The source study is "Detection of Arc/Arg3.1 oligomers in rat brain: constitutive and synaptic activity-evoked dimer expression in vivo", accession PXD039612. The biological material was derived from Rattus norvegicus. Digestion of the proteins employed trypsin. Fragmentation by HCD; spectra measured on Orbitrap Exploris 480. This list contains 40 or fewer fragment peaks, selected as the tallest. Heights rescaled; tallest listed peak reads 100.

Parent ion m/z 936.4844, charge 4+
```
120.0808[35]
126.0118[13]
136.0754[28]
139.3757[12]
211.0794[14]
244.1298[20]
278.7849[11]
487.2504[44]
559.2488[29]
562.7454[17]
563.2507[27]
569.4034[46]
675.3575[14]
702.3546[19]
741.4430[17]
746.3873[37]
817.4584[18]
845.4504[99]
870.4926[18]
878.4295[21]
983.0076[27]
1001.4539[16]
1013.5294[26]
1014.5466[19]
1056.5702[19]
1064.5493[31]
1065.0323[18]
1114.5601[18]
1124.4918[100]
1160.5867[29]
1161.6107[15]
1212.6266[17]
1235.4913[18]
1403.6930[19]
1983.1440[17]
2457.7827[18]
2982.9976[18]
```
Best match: FRLEEAVPAFQDLVYGWTQHEVASVEGDPVILK
Posterior probability: 90%
Not ruled out: none
Modifications: none
Formula: C173H260N42O51
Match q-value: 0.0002
Neutral mass: 3741.908 Da
Annotation:
mz,ion
569.4034,y5+
741.4430,y7+
870.4926,y8+
983.0076,y18++
1064.5493,y19++
675.3575,b5+
746.3873,b6+
845.4504,b7+
1013.5294,b9+
1160.5867,b10+
1403.6930,b12+
702.3546,b12++
1161.6107,y21-H2O++
817.4584,a7+
559.2488,int(PAFQD)
120.0808,Imm-F
136.0754,Imm-Y